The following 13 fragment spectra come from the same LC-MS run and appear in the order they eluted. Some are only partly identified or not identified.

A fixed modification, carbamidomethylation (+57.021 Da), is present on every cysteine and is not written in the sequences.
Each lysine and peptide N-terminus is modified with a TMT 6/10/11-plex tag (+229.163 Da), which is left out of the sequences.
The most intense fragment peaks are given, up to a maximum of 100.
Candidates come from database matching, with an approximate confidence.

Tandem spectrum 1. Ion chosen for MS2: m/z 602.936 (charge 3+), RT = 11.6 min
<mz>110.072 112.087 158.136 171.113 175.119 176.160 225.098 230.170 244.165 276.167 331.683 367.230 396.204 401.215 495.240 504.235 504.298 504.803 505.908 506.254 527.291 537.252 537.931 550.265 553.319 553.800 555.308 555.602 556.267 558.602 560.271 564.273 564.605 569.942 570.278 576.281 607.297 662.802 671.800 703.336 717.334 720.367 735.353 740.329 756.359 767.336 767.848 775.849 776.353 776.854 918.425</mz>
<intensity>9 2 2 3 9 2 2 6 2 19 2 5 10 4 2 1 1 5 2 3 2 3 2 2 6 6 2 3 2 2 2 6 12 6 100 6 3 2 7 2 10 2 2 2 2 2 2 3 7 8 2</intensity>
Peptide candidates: {"HHSES[Phospho]EERTETR": 0.90, "HHS[Phospho]ESEERTETR": 0.05}
The site of the modification is ambiguous.
Calculated mass: 1805.7897 Da; Intensity explained: 62%; Source protein: ATP-dependent RNA helicase DDX50 (Ddx50, Q99MJ9)
Interpreted peaks, assuming the first: 570.278: parent-H3PO4+++; 276.167: y2+; 717.334: b10-H3PO4++; 396.204: y6++; 175.119: y1+; 110.072: H immonium; 671.800: y11-H3PO4++; 230.170: tag ion; 367.230: b1+; 506.254: y4+; 918.425: b6-H3PO4+; 331.683: y5++; 112.087: R-NH3 immonium; 495.240: y8-H3PO4++; 225.098: int(HS); 720.367: b4+

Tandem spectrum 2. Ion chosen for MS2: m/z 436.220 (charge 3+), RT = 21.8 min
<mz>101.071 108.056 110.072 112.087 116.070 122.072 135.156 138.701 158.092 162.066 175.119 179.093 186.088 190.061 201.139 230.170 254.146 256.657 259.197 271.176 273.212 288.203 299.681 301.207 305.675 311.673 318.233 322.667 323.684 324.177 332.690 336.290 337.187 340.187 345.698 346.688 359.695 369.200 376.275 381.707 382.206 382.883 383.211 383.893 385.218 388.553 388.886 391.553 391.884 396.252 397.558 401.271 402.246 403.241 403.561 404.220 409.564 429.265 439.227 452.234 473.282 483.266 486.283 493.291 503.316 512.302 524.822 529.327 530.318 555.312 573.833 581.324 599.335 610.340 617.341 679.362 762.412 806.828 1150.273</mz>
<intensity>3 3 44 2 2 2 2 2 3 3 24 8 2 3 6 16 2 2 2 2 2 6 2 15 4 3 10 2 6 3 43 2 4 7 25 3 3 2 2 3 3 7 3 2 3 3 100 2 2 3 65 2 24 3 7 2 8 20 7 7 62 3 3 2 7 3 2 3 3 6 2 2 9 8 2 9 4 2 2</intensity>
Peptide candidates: {"AQTS[Phospho]HANLR": 0.98}
Calculated mass: 1305.6394 Da; Intensity explained: 41%
Interpreted peaks: 473.282: y4+; 110.072: H immonium; 402.246: y3+; 175.119: y1+; 429.265: b2+; 230.170: tag ion; 301.207: b1+; 679.362: y6-H3PO4+; 599.335: b4-H3PO4+; 610.340: y5+; 403.561: parent-H3PO4+++; 340.187: y6-H3PO4++; 288.203: y2+; 305.675: y5++; 158.092: y1-NH3+; 530.318: b3+; 385.218: y3-NH3+; 512.302: b3-H2O+; 101.071: Q immonium; 404.220: b6-H3PO4++; 112.087: R-NH3 immonium; 273.212: a1+; 271.176: y2-NH3+; 401.271: a2+

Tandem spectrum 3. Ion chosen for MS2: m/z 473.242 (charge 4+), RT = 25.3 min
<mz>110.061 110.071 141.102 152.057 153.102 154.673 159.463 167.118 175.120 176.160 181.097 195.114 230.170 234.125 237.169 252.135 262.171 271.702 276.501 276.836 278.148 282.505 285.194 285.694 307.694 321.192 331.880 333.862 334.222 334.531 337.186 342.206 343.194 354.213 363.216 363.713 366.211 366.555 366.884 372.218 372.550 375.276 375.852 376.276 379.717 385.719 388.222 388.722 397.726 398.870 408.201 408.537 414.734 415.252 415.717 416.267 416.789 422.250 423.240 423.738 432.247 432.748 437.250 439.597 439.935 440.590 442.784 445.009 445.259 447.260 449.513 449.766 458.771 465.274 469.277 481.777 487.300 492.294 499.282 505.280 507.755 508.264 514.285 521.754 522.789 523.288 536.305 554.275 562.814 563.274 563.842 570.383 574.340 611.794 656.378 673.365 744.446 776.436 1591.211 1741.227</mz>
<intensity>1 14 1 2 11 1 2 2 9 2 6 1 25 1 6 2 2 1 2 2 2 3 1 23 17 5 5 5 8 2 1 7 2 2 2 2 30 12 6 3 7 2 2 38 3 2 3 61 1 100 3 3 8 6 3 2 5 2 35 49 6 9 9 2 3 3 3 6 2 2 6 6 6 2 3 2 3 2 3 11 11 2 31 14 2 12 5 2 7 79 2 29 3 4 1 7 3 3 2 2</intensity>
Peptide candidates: {"HRPSS[Phospho]PAT[Phospho]PPPK": 0.98}
Calculated mass: 1888.9367 Da; Intensity explained: 36%; Source protein: Serine/arginine repetitive matrix protein 1 (Srrm1, Q52KI8)
Interpreted peaks: 563.274: b8-H3PO4++; 388.722: b5-H3PO4++; 376.276: y1+; 570.383: y3+; 230.170: tag ion; 285.694: y3++; 110.071: H immonium; 521.754: b7++; 437.250: b6-H3PO4++; 334.222: y4++; 237.169: y2++; 611.794: b9-H3PO4++; 776.436: b5-H3PO4+; 262.171: b2++; 354.213: b4++

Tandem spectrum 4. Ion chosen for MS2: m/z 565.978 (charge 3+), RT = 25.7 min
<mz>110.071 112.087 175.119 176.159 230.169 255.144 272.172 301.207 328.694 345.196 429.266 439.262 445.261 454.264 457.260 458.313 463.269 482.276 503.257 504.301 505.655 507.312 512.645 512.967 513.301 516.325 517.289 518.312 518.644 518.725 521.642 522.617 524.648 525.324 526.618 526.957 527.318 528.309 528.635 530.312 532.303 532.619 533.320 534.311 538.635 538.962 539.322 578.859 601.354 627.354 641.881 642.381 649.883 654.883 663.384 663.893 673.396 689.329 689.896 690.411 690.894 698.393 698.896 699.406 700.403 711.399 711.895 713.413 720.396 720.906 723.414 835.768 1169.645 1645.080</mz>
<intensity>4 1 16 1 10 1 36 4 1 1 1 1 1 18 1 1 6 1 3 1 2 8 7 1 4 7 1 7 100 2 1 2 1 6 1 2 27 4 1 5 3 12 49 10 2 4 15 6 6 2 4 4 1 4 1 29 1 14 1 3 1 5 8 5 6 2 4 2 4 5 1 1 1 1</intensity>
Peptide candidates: {"AQTAPTKTS[Phospho]PR": 0.98}
Calculated mass: 1694.9122 Da; Intensity explained: 32%; Source protein: E3 ubiquitin-protein ligase TRIP12 (Trip12, G5E870)
Interpreted peaks: 533.320: parent-H3PO4+++; 272.172: y2+; 663.893: b9-H3PO4++; 175.119: y1+; 230.169: tag ion; 601.354: b4+; 578.859: b7++; 530.312: b3+; 301.207: b1+; 255.144: y2-NH3+; 112.087: R-NH3 immonium; 429.266: b2+

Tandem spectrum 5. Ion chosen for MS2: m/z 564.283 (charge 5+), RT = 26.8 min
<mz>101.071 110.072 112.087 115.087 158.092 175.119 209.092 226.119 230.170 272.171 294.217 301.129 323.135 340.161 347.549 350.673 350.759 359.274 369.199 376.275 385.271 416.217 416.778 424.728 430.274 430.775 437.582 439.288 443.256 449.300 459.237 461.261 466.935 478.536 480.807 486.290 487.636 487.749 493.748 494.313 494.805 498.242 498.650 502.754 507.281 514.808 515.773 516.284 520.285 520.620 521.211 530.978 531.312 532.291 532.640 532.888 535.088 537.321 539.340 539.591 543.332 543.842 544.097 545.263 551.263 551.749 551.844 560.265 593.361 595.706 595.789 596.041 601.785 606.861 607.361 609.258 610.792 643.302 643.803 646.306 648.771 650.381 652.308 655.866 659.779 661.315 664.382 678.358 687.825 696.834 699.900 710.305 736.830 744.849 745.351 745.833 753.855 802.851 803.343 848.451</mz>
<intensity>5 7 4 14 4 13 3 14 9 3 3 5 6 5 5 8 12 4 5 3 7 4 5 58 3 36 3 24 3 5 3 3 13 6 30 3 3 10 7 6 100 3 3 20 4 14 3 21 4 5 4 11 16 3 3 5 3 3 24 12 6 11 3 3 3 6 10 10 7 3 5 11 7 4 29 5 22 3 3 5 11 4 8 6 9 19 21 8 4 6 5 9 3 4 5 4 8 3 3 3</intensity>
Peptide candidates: {"KLCQPQNATTDSS[Phospho]PPREHGR": 0.95}
Calculated mass: 2816.3795 Da; Intensity explained: 51%; Source protein: RNA polymerase II elongation factor ELL (Ell, O08856)
Interpreted peaks: 494.805: b4++; 424.728: y7++; 430.775: b3++; 607.361: b6++; 610.792: y11-H3PO4++; 664.382: b7++; 502.754: y9-H3PO4++; 661.315: y12-H3PO4++; 226.119: int(QP); 175.119: y1+; 350.759: b2++; 560.265: y10-H3PO4++; 230.170: tag ion; 710.305: y12++; 659.779: y11++; 753.855: y14-H3PO4++; 110.072: H immonium; 696.834: y13-H3PO4++; 655.866: b7-NH3++; 543.332: b5++; 101.071: Q immonium; 340.161: int(PQN); 699.900: b8++; 369.199: y3+; 609.258: y10++; 416.217: y7-NH3++; 158.092: y1-NH3+; 112.087: R-NH3 immonium; 848.451: y7+; 459.237: y8-H3PO4++; 486.290: b4-NH3++; 802.851: y14++; 294.217: b1++; 498.242: y4+

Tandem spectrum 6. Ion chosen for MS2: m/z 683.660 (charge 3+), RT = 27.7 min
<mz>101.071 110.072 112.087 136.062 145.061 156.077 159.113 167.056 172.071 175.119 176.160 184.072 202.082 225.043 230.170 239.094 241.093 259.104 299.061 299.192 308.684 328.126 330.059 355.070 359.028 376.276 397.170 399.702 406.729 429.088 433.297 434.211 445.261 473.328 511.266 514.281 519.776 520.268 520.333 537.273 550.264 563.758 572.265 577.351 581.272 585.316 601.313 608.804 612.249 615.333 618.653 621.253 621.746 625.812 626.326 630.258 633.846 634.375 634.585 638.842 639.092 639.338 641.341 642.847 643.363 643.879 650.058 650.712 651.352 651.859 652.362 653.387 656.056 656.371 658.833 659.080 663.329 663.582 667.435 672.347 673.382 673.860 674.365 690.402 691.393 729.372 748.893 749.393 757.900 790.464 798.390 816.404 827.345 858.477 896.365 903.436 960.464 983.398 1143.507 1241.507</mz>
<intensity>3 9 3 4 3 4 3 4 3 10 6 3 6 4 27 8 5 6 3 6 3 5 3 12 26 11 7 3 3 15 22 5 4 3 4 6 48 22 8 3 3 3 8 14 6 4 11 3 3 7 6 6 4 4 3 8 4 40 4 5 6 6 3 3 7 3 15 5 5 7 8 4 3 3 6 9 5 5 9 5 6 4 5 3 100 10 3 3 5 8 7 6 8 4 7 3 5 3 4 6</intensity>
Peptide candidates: {"TNS[Phospho]TGGSSGNSVGGGSGK": 0.80, "TNST[Phospho]GGSSGNSVGGGSGK": 0.15}
The site of the modification is ambiguous.
Source protein: ELKS/Rab6-interacting/CAST family member 1 (Erc1, Q99MI1)
Interpreted peaks, assuming the first: 691.393: y6+; 634.375: y5+; 230.170: tag ion; 433.297: y2+; 577.351: y4+; 376.276: y1+; 729.372: b6-H3PO4+; 520.333: y3+; 827.345: b6+; 790.464: y7+; 615.333: b4-H3PO4+; 896.365: b7-H2O+; 816.404: b7-H3PO4+; 259.104: int(SGN); 1241.507: b11-H2O+; 673.382: y6-H2O+; 514.281: b3-H3PO4+; 202.082: int(GGS); 672.347: b5-H3PO4+; 960.464: b9-H3PO4+; 241.093: int(SGN-H2O); 674.365: y6-NH3+; 445.261: b2+; 172.071: int(GGG); 184.072: int(GGS-H2O); 308.684: y5-H2O++; 903.436: b8-H3PO4+; 983.398: b8-H2O+

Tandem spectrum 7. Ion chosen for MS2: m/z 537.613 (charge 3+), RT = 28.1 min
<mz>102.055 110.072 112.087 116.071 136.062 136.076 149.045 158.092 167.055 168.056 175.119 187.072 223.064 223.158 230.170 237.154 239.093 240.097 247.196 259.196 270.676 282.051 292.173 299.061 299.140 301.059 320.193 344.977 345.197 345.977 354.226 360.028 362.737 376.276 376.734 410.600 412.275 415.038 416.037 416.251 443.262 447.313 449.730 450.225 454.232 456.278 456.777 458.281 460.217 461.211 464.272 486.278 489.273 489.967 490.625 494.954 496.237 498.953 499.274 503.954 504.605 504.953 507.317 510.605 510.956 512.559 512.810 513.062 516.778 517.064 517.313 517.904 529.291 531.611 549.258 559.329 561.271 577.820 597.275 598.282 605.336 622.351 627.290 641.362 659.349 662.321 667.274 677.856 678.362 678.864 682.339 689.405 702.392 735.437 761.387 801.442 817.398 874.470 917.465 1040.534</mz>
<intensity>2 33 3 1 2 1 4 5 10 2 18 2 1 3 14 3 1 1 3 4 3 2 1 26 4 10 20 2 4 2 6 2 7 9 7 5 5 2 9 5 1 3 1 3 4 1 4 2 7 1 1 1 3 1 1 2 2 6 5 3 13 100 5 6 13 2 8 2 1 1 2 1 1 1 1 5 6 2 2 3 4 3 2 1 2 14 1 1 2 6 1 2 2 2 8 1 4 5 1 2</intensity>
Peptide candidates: {"RSPS[Phospho]IVTSNQGR": 0.95}
Calculated mass: 1609.8140 Da; Intensity explained: 39%; Source protein: Actin filament-associated protein 1-like 1 (Afap1l1, Q8BZI0)
Interpreted peaks: 504.953: parent-H3PO4+++; 320.193: b4-H3PO4++; 175.119: y1+; 662.321: y6+; 230.170: tag ion; 761.387: y7+; 376.734: b5-H3PO4++; 561.271: y5+; 158.092: y1-NH3+; 874.470: y8+; 112.087: R-NH3 immonium; 237.154: b2++; 531.611: parent-H2O+++; 456.278: b2-NH3+; 641.362: b10-H3PO4++; 516.778: b7-H2O++

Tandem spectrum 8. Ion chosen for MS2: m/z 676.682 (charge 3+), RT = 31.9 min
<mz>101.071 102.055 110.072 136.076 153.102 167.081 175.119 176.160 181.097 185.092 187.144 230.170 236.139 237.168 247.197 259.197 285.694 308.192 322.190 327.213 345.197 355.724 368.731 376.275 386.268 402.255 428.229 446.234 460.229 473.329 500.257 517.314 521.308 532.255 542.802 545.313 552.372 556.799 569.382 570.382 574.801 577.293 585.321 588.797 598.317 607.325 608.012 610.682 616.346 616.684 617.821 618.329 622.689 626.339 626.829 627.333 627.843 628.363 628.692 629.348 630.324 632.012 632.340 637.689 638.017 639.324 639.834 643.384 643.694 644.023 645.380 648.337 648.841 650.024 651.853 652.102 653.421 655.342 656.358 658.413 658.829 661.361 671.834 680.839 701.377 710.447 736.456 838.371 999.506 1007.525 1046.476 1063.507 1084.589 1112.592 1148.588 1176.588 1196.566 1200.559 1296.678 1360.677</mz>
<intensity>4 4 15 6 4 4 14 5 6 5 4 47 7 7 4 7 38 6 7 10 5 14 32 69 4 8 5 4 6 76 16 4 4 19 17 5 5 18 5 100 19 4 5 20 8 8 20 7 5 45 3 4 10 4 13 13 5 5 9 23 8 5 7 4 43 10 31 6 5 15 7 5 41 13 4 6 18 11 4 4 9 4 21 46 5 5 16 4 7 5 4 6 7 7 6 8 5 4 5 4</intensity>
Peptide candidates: {"RQEM[Oxidation]ESGITT[Phospho]PPK": 0.99}
Calculated mass: 2027.0164 Da; Intensity explained: 44%; Source protein: Neurofibromin (Nf1, Q04690)
Interpreted peaks: 570.382: y3+; 473.329: y2+; 376.275: y1+; 230.170: tag ion; 680.839: b10-H3PO4++; 285.694: y3++; 588.797: b8++; 532.255: b7++; 653.421: y4-H3PO4+; 644.023: parent-H3PO4+++; 655.342: parent-CH4SO+++; 639.324: b9++; 327.213: y4-H3PO4++; 1176.588: b8+; 1112.592: b8-CH4SO+; 999.506: b7-CH4SO+; 237.168: y2++; 322.190: b3++; 1063.507: b7+; 460.229: b5++; 1148.588: a8+; 552.372: y3-H2O+; 386.268: b1+; 101.071: Q immonium; 102.055: E immonium; 1360.677: b10-H3PO4+; 1046.476: b7-NH3+

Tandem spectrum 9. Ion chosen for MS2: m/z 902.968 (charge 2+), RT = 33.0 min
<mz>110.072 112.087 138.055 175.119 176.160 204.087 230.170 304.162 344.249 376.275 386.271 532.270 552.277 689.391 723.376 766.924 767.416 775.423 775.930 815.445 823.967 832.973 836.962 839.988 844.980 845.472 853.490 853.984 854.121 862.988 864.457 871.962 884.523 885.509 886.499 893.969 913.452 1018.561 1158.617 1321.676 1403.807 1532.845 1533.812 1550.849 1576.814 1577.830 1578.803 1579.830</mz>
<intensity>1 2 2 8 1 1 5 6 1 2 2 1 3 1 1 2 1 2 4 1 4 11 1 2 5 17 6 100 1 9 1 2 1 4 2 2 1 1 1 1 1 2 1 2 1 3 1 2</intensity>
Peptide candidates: {"RSFS[Phospho]KEVEER": 0.55, "RS[Phospho]FSKEVEER": 0.45}
The site of the modification is ambiguous.
Source protein: Eukaryotic translation initiation factor 4 gamma 1 (Eif4g1, Q6NZJ6)
Interpreted peaks, assuming the first: 853.984: parent-H3PO4++; 175.119: y1+; 304.162: y2+; 230.170: tag ion; 1532.845: b9-H3PO4+; 893.969: parent-H2O++; 386.271: b1+; 766.924: b9-H3PO4++; 112.087: R-NH3 immonium; 532.270: y4+; 1403.807: b8-H3PO4+; 689.391: b4-H3PO4+

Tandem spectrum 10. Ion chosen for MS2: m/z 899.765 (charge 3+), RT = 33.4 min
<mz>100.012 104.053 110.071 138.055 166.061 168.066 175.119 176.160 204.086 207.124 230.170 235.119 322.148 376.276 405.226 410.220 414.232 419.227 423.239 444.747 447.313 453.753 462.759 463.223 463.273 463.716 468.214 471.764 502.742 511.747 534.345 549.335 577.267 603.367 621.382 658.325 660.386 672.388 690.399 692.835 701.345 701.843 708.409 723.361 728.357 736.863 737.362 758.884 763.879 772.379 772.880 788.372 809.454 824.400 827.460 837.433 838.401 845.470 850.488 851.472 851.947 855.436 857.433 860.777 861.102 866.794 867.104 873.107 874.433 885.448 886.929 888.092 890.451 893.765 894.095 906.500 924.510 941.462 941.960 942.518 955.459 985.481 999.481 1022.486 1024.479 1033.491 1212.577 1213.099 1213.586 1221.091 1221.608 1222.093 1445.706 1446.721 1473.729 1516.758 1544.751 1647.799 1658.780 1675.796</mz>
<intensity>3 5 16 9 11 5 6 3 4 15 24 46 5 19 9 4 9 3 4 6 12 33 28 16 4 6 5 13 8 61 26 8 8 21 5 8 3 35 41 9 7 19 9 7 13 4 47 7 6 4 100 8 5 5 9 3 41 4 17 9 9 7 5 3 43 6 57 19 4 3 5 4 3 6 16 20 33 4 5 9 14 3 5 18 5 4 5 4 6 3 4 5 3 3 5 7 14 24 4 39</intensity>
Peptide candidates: {"YRPGYSSSSTSAAMPHSS[Phospho]SAK": 0.95}
Calculated mass: 2696.2671 Da; Intensity explained: 67%; Source protein: Palmitoyltransferase ZDHHC5 (Zdhhc5, Q8VDZ4)
Interpreted peaks: 772.880: b13++; 511.747: y7++; 867.104: parent-H3PO4+++; 737.362: b12++; 235.119: int(PH); 690.399: y5-H3PO4+; 838.401: b14++; 1675.796: b14+; 924.510: y7-H3PO4+; 462.759: y7-H3PO4++; 534.345: y3+; 230.170: tag ion; 1647.799: a14+; 603.367: y4-H3PO4+; 376.276: y1+; 701.843: b11++; 1022.486: y7+; 110.071: H immonium; 463.223: y6++; 894.095: parent-NH3+++; 207.124: int(PH-CO); 1544.751: b13+; 955.459: b16++; 728.357: b12-H2O++; 447.313: y2+; 692.835: b11-H2O++; 414.232: y6-H3PO4++; 827.460: y6-H3PO4+; 549.335: b2+; 502.742: y7-H2O++; 577.267: y8++; 658.325: b10++; 788.372: y5+; 1516.758: a13+; 701.345: y4+; 893.765: parent-H2O+++; 763.879: b13-H2O++; 104.053: M immonium; 886.929: b15++; 322.148: int(PHS); 1473.729: b12+; 1033.491: b18-H3PO4++; 1658.780: b14-NH3+

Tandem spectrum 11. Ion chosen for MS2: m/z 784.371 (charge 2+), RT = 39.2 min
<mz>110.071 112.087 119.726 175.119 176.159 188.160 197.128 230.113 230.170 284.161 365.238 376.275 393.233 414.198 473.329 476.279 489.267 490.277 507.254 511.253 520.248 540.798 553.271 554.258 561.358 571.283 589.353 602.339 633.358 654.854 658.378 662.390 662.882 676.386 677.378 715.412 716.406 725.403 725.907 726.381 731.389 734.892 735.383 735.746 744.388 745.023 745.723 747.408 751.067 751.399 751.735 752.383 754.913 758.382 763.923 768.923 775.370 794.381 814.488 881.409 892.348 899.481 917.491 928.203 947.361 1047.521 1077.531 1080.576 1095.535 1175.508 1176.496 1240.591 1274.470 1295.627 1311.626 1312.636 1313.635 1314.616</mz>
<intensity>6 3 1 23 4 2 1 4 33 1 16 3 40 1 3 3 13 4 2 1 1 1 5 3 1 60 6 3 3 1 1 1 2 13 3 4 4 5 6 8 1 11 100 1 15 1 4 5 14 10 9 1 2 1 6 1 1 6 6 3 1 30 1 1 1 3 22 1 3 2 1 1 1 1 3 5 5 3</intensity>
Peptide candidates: {"YPVSPGS[Phospho]PPSDR": 0.98}
Calculated mass: 1566.7282 Da; Intensity explained: 64%; Source protein: RIKEN cDNA 2900026A02 gene (2900026A02Rik, A0A1B0GR85)
Interpreted peaks: 735.383: parent-H3PO4++; 571.283: y5+; 393.233: b1+; 230.170: tag ion; 899.481: b7-H3PO4+; 175.119: y1+; 1077.531: y11-H3PO4+; 365.238: a1+; 676.386: b4+; 794.381: y8-H3PO4+; 589.353: b3+; 553.271: y5-H2O+; 881.409: y9-H3PO4+; 554.258: y5-NH3+; 112.087: R-NH3 immonium; 1175.508: y11+; 561.358: a3+; 658.378: b4-H2O+; 197.128: int(PV); 284.161: int(PVS); 892.348: y8+; 775.370: parent-H2O++

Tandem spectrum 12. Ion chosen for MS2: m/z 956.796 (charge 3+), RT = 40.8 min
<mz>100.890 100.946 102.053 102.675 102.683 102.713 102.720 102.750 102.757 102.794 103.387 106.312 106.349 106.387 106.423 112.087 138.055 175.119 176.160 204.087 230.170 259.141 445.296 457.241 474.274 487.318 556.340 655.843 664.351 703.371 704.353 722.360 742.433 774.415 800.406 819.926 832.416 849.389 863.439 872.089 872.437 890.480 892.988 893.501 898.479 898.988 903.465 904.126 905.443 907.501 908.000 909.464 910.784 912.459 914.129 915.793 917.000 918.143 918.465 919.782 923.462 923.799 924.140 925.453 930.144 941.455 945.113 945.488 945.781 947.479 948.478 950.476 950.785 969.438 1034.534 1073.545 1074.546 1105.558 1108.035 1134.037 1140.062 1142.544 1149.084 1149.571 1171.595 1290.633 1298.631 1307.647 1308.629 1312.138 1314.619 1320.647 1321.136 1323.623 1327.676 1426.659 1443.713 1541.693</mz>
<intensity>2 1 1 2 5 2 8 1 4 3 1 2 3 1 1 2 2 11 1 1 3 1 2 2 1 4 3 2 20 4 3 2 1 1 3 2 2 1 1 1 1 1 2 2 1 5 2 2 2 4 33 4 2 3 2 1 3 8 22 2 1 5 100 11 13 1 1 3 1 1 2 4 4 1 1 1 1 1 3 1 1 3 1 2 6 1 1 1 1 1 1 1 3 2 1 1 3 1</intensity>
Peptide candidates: {"TRS[Phospho]WESSSPVDRPELEAASPTTR": 0.95}
Calculated mass: 2867.3654 Da; Intensity explained: 49%; Source protein: Zinc finger C3HC-type protein 1 (Zc3hc1, Q80YV2)
Interpreted peaks: 924.140: parent-H3PO4+++; 664.351: y12++; 175.119: y1+; 1171.595: y11+; 487.318: b2+; 950.785: parent-H2O+++; 703.371: y7+; 950.476: y18++; 1142.544: y21-H3PO4++; 230.170: tag ion; 1443.713: b11-H3PO4+; 556.340: b3-H3PO4+; 945.488: y9+; 1108.035: y20++; 800.406: b12-H3PO4++; 819.926: y15++; 722.360: b11-H3PO4++; 112.087: R-NH3 immonium; 457.241: y4-NH3+; 655.843: y12-NH3++; 832.416: y8+; 863.439: y16++; 1034.534: b16-H3PO4++; 1149.084: b19-H3PO4++; 1541.693: b11+; 474.274: y4+; 1074.546: y10+; 1105.558: b18-H3PO4++; 941.455: y18-H2O++; 969.438: b5+; 1298.631: b22-H3PO4++; 849.389: b12++; 259.141: y2-NH3+; 1426.659: b10+

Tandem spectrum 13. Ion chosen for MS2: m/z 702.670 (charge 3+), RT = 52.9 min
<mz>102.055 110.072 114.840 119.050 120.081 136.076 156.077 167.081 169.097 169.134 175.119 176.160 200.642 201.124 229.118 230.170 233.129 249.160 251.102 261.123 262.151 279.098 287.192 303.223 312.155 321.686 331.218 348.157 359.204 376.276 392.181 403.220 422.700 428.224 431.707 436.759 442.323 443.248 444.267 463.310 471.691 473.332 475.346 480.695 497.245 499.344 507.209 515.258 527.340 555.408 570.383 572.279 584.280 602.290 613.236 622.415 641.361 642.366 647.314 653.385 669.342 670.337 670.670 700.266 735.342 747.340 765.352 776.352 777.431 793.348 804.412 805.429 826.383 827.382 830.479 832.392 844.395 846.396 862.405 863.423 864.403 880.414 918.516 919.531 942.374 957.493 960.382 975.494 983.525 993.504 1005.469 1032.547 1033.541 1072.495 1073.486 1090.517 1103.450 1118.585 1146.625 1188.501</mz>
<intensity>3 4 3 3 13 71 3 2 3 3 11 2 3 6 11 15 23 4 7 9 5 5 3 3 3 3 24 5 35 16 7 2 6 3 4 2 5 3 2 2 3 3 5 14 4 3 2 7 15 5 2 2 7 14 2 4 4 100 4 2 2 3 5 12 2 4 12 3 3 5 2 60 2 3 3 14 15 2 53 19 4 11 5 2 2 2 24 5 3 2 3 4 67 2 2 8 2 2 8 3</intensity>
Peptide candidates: {"TPVDYIDLPYSSS[Phospho]PSR": 0.90, "TPVDYIDLPYSS[Phospho]SPSR": 0.05}
The site of the modification is ambiguous.
Calculated mass: 2104.9921 Da; Intensity explained: 72%; Source protein: Sorbin and SH3 domain-containing protein 1 (Sorbs1, Q62417)
Interpreted peaks, assuming the first: 642.366: b4+; 136.076: Y immonium; 1033.541: b7+; 805.429: b5+; 862.405: y8-H3PO4+; 359.204: y3+; 960.382: y8+; 331.218: b1+; 233.129: int(PY-CO); 230.170: tag ion; 527.340: b3+; 480.695: y8++; 602.290: y6-H3PO4+; 700.266: y6+; 765.352: y7-H3PO4+; 229.118: int(ID); 175.119: y1+; 261.123: int(PY); 1146.625: b8+; 1090.517: y10-H3PO4+; 251.102: int(YS); 515.258: y5-H3PO4+; 392.181: int(DYI); 201.124: int(ID-CO); 918.516: b6+; 975.494: y9-H3PO4+; 279.098: int(DY); 262.151: y2+; 348.157: int(PYS); 431.707: y8-H3PO4++; 499.344: a3+; 303.223: a1+; 428.224: y4-H3PO4+; 471.691: y8-H2O++; 312.155: int(PVD); 1188.501: y10+; 777.431: a5+; 507.209: int(DYID); 613.236: y5+; 942.374: y8-H2O+

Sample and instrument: The sample under study is from Mus musculus. Liver lysed in 8 M urea, reduced, alkylated and trypsin-digested. Peptides TMT-labelled and pooled, fractionated by high-pH reverse-phase HPLC into 12 fractions, IMAC phosphopeptide enrichment, then LC-MS/MS on a Q Exactive Plus. Sample conditions: material: liver; extract: phosphopeptides (IMAC enrichment). Protease for the digest: trypsin. Acquisition: HCD on Q Exactive Plus.